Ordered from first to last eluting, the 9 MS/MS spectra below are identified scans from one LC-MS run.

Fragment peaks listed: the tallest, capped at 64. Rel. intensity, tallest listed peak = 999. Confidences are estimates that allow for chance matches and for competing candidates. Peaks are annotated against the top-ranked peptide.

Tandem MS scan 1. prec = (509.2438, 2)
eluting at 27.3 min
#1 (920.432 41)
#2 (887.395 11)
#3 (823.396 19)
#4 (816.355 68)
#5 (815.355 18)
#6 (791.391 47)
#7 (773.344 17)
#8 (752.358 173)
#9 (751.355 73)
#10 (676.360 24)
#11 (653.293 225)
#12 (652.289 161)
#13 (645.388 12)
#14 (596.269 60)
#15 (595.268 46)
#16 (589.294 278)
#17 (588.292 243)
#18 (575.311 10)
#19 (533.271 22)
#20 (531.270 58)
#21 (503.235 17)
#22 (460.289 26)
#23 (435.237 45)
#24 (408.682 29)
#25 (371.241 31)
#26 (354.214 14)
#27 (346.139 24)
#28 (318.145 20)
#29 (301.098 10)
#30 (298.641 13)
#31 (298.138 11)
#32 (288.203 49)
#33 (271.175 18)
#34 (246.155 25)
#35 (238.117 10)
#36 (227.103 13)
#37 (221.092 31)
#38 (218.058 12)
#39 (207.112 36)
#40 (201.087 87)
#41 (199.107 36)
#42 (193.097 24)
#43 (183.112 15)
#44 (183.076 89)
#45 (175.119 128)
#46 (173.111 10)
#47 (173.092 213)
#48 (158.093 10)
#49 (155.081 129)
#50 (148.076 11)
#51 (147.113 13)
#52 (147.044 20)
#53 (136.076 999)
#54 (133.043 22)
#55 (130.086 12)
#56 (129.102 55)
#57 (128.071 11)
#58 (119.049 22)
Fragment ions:
y1: 175.119
y2: 288.203
y7: 791.391
y8: 920.432
a2: 199.107
y3-18: 371.241
y4: 460.289
y6: 676.360
y2-17: 271.175
b2: 227.103
y5: 575.311
y1-17: 158.093
Peptide candidates:
1. PEDTDATIR: probable
Explained intensity: 11%
Observed mass: 1016.473 Da

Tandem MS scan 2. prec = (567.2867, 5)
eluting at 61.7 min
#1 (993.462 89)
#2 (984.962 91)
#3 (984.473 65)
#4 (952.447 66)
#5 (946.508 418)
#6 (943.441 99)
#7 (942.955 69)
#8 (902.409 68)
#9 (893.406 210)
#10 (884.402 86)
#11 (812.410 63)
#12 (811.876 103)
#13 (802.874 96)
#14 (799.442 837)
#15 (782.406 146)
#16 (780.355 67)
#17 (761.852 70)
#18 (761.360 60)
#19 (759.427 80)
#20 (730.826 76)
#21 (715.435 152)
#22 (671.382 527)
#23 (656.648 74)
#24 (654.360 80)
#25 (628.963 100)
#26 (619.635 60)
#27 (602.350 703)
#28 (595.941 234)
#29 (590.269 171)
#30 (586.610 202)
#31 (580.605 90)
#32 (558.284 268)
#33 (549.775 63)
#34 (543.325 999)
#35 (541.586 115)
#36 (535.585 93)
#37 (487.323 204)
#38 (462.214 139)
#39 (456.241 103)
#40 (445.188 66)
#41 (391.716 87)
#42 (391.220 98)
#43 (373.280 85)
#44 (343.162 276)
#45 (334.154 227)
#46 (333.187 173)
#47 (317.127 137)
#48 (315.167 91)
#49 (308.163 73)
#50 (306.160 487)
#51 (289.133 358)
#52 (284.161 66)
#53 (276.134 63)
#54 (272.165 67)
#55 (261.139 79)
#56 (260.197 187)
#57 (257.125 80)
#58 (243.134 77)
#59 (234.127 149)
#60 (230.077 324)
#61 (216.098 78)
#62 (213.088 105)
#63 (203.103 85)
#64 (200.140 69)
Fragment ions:
y5: 602.350
int(NLN[+0.9840]): 343.162
b14-18^2: 893.406
y4: 487.323
y2: 260.197
y6: 715.435
b2-18: 213.088
b13-18^2: 811.876
b15-17^2: 943.441
int(VTN): 315.167
b16-18^2: 993.462
a2: 203.103
y3: 373.280
b14^2: 902.409
Peptide candidates:
1. ETLEFHHDKHHQTYVTNLN[+0.9840]NLIK: probable
Explained intensity: 23%
Observed mass: 2831.397 Da

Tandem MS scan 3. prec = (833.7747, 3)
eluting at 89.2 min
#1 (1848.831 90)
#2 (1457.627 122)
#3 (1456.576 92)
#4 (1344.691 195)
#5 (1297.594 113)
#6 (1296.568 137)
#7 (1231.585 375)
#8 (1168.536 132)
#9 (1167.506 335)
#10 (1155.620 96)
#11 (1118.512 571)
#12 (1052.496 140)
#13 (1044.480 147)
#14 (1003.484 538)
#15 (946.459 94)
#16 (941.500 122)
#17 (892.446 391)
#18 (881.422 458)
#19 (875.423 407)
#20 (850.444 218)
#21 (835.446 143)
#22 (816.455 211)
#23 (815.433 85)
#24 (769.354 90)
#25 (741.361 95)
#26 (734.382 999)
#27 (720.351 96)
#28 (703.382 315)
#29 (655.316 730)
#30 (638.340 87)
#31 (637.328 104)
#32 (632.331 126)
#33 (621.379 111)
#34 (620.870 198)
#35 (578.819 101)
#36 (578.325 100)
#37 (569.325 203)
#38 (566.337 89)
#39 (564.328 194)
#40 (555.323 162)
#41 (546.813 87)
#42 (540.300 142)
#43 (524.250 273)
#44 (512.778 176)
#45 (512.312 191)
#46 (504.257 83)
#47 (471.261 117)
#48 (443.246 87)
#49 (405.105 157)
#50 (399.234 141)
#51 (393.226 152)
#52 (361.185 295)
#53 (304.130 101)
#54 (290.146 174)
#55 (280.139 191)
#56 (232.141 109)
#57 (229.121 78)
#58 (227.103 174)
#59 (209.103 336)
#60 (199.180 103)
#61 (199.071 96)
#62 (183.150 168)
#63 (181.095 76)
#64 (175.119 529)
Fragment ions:
y12: 1118.512
y11: 1003.484
y1: 175.119
y9: 875.423
y13: 1231.585
y7: 703.382
y3: 361.185
b10-18^2: 569.325
y14: 1344.691
b4: 512.312
b9-18^2: 512.778
b3: 399.234
y6: 632.331
b8: 941.500
b8^2: 471.261
y2: 232.141
b10^2: 578.325
b10: 1155.620
y10: 946.459
y4-17^2: 229.121
y3^2: 181.095
Peptide candidates:
1. RIEIGKEN[+0.9840]TIIIDGAGDASAIEGR: probable
Explained intensity: 37%
Observed mass: 2498.302 Da

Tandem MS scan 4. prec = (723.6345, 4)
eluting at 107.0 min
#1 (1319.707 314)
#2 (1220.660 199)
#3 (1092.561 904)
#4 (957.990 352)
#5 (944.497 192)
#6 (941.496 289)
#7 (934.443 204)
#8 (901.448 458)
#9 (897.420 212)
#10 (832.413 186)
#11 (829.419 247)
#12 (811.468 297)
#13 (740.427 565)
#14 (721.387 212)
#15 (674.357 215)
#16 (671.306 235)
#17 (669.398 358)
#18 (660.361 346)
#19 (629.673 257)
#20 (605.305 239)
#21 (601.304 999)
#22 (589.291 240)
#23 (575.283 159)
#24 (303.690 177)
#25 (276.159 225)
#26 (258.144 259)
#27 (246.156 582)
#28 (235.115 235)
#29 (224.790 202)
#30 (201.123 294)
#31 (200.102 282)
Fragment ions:
y10: 1092.561
b7: 740.427
b6: 669.398
y12^2: 660.361
y12: 1319.707
b8: 811.468
y18^2: 941.496
int(AQ): 200.102
b2: 258.144
y5: 605.305
y2: 276.159
y11: 1220.660
Peptide candidates:
1. KENIIAAAQAGAN[+0.9840]GYVVKPFTAATLDEK: probable
Explained intensity: 43%
Observed mass: 2890.509 Da

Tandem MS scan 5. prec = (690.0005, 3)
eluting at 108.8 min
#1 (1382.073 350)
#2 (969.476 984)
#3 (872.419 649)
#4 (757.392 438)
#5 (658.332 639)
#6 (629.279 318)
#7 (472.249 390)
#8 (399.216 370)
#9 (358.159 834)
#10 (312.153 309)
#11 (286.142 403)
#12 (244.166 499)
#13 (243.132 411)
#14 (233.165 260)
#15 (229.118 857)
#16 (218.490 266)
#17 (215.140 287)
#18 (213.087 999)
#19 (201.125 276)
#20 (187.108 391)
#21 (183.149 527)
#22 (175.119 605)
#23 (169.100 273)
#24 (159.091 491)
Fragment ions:
int(DP): 213.087
y8: 969.476
b2: 229.118
b3: 358.159
y7: 872.419
y5: 658.332
y2: 244.166
imm. W: 159.091
y6: 757.392
int(LE): 243.132
int(N[+0.9840]GL): 286.142
y4: 472.249
b6: 629.279
int(PDV): 312.153
int(LE-28): 215.140
a2: 201.125
Peptide candidates:
1. LDEVN[+0.9840]GLLEDPDVWNNPK: probable
Explained intensity: 74%
Observed mass: 2066.980 Da

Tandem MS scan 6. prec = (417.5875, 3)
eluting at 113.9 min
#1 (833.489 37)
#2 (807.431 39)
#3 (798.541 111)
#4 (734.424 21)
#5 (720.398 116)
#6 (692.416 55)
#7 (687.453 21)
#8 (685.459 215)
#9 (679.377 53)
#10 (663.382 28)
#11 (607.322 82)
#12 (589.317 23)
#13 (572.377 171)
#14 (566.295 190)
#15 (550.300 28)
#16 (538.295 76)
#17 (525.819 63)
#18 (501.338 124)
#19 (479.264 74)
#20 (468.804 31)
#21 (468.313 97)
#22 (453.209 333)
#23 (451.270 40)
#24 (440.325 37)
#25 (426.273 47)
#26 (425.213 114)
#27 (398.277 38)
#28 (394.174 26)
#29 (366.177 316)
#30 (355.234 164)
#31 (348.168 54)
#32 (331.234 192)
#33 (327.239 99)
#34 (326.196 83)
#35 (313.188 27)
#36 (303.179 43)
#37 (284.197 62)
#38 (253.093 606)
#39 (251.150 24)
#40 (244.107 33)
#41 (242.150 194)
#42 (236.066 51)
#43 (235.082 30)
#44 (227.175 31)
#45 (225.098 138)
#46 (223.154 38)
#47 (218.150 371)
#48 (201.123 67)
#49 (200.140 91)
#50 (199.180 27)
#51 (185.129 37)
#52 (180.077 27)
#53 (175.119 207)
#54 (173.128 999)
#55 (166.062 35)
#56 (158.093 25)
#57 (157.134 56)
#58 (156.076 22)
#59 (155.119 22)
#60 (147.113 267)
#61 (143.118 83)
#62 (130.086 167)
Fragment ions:
a2: 173.128
int(DH): 253.093
y2: 218.150
b4: 453.209
int(IDH): 366.177
y1: 147.113
y7: 685.459
int(LAG): 242.150
y3: 331.234
b5: 566.295
y6: 572.377
y1-17: 130.086
int(ILAG): 355.234
int(DH-28): 225.098
y5: 501.338
a4: 425.213
y8: 798.541
y2-18: 200.140
a5: 538.295
int(IDHI): 479.264
b2: 201.123
y10^2: 525.819
int(GLI): 284.197
int(LA-28): 157.134
b6: 679.377
b8: 807.431
int(HI-28): 223.154
int(LA): 185.129
int(IL): 227.175
int(IL-28): 199.180
int(HI): 251.150
Peptide candidates:
1. SIDHILAGLIAK: secure
Explained intensity: 78%
Observed mass: 1249.741 Da

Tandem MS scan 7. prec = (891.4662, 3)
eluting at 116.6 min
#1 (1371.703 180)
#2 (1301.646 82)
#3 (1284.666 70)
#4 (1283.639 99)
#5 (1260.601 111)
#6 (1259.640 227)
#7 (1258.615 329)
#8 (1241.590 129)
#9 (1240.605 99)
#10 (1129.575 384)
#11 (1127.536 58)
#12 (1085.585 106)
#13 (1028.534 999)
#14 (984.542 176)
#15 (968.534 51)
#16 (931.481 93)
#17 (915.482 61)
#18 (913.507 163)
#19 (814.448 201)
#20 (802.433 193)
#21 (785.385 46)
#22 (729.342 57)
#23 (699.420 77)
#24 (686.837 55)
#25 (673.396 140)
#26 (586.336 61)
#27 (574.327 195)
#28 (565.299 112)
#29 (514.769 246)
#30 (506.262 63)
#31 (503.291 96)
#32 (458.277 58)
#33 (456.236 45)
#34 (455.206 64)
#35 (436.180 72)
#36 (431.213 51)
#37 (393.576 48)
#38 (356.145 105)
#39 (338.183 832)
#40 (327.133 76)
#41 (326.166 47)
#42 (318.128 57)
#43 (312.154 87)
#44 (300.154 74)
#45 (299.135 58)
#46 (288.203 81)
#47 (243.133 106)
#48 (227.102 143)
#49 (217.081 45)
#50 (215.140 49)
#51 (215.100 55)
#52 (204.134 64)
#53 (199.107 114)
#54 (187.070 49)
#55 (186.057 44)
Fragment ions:
y9: 1028.534
y10: 1129.575
y11: 1258.615
y9^2: 514.769
b8: 814.448
y5: 574.327
y7: 802.433
y12: 1371.703
b10: 984.542
b9: 913.507
int(PE): 227.102
y6: 673.396
y11-17: 1241.590
int(TP): 199.107
y10^2: 565.299
b11: 1085.585
int(IE): 243.133
int(PEE): 356.145
y11-18: 1240.605
b13-18: 1283.639
y4: 503.291
y8: 931.481
b13: 1301.646
y2: 288.203
b7: 699.420
int(AID): 300.154
b13-17: 1284.666
y9-17^2: 506.262
b6: 586.336
b4: 458.277
int(TN[+0.9840]T): 318.128
int(DV): 215.100
int(TN[+0.9840]TI): 431.213
y14-18^2: 785.385
int(TN[+0.9840]): 217.081
Peptide candidates:
1. KVMVGAIDVATN[+0.9840]TIETPEEVANTLR: probable
2. KVMVGAIDVATNTIETPEEVANTLR via the M+1 peak: outside chance
Explained intensity: 71%
Observed mass: 2671.377 Da

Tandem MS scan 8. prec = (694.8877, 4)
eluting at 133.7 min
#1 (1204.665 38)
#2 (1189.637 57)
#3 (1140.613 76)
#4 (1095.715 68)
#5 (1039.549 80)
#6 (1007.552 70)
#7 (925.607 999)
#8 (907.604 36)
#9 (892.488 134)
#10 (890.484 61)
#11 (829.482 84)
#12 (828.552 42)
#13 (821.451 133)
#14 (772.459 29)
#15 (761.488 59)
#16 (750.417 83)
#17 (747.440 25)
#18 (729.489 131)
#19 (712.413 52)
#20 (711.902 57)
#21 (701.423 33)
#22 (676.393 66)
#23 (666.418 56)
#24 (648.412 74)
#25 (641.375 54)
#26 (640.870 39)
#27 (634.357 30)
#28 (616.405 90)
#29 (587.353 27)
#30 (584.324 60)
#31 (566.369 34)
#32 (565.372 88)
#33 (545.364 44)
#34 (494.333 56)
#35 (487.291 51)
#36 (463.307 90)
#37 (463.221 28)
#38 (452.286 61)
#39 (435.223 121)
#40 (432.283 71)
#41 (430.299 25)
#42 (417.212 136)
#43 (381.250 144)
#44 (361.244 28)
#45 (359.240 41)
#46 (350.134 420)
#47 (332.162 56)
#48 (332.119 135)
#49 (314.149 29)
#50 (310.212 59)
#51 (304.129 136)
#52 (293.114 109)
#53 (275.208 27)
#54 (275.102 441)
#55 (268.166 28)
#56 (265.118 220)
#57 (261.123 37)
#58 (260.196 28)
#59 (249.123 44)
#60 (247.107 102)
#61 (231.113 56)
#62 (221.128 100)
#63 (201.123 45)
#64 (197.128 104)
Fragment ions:
y7-18: 892.488
y8: 1007.552
b13^2: 676.393
b11^2: 584.324
b14^2: 711.902
y11-17: 1189.637
b12^2 iso1: 641.375
y4: 487.291
b12^2: 640.870
y5: 634.357
y2: 275.208
y6: 747.440
Peptide candidates:
1. KLILSGFHEAALAAFGAAPYIFPDKK via the M+1 peak: probable
Explained intensity: 11%
Observed mass: 2775.522 Da (M+1 peak)

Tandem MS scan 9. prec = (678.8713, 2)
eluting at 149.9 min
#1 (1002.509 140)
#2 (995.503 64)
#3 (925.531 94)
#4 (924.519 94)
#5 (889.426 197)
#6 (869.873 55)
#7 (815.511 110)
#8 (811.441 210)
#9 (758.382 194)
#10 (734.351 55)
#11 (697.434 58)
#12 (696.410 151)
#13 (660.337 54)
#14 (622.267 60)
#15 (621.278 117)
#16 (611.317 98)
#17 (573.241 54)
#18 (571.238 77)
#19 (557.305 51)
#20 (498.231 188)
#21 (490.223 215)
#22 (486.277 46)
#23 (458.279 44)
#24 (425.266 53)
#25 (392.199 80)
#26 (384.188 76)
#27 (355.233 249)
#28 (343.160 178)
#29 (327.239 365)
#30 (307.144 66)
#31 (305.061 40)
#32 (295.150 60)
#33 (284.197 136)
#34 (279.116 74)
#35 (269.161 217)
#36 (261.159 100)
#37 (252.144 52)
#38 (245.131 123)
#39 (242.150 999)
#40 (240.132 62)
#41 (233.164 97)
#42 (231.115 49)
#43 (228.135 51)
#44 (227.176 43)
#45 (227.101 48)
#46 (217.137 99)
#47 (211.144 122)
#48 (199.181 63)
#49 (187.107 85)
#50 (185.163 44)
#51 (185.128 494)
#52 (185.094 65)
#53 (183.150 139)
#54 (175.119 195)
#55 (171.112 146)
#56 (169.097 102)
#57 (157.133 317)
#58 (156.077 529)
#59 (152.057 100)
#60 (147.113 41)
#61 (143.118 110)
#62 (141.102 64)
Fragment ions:
b3: 242.150
y1: 156.077
b2: 185.128
a4: 327.239
a2: 157.133
b4: 355.233
y2: 269.161
y7: 889.426
y6: 758.382
y4: 498.231
int(IND): 343.160
int(GL): 171.112
y8: 1002.509
int(GLL): 284.197
int(LM): 245.131
int(GL-28): 143.118
int(FI): 261.159
int(LM-28): 217.137
y5: 611.317
int(FI-28): 233.164
int(LMF): 392.199
y3: 384.188
int(MF): 279.116
int(LL-28): 199.181
int(IN): 228.135
int(LL): 227.176
Peptide candidates:
1. IAGLLMFINDIH: secure
Explained intensity: 64%
Observed mass: 1355.728 Da

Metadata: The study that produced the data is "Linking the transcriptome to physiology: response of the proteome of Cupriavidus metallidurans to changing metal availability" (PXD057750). Derived from Cupriavidus metallidurans CH34. Recorded for this sample: medium: Tris-buffered mineral salt medium with sodium gluconate. The sample was digested using trypsin. Mass spectrometer Orbitrap Exploris 480, fragmentation HCD.